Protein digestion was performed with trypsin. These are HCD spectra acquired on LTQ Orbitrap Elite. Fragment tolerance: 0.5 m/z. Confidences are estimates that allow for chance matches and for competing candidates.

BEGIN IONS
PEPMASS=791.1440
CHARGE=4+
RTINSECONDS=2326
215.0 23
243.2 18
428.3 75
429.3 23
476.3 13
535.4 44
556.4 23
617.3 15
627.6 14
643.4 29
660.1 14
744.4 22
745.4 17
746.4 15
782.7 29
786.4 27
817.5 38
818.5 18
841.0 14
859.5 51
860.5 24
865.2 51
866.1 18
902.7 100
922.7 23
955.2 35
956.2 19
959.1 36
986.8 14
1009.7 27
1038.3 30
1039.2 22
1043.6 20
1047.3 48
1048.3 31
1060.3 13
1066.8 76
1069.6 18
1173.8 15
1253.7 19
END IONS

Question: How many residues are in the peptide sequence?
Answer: It contains 29 residues.

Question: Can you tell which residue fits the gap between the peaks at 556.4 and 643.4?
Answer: The residue mass of serine (S) is 87.0, which matches the gap of 87.0.

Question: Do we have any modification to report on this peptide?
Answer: No reportable modification.

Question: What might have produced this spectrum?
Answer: ANKPATYAPEFQDPSKYPSPLDTSQPVGR
Match confidence: confident, 99%

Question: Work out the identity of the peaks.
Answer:
215.0	y4++
428.3	y4
429.3	y4 13C
535.4	y10++
556.4	y5
627.6	y12++
643.4	y6
660.1	b12++
744.4	y7
782.7	y21+++
817.5	b8
818.5	b8 13C
859.5	y8
860.5	y8 13C
865.2	y16++
922.7	y17++
955.2	b17++
986.8	y18++
1043.6	b10
1047.3	b19++
1060.3	y19++
1069.6	y10
1253.7	y12